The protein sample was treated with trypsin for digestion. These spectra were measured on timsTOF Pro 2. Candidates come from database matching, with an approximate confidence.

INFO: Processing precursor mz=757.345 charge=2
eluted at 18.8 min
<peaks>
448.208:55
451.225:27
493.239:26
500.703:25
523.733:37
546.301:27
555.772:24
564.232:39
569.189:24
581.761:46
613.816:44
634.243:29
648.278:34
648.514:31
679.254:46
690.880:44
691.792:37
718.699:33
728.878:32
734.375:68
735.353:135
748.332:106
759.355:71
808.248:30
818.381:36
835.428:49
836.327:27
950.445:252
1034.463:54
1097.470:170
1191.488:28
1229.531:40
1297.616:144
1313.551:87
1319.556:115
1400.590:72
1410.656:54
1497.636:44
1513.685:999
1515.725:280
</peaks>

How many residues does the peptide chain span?
Length: 14 residues.

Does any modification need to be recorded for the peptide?
Yes, this peptide carries oxidation on M5 and deamidation on N6.

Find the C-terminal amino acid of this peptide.
Residue: arginine (R).

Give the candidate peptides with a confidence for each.
LSSEM[Oxidation]N[Deamidated]TSTVNSAR
Match probability: 98%
Could also be: none

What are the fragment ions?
{"546.301": "y5", "734.375": "y7", "835.428": "y8", "950.445": "y9", "1097.470": "y10", "1313.551": "y12", "1400.590": "y13", "564.232": "b5", "679.254": "b6", "818.381": "y8-NH3", "648.278": "y12-H2O²⁺", "691.792": "y13-H2O²⁺", "748.332": "p-H2O²⁺"}

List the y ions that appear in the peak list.
y5, y7, y8, y9, y10, y12 and y13.

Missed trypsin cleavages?
None present.

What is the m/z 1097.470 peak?
mz=1097.470; ion=y10; description=the last 10 residues (MNTSTVNSAR), charge 1+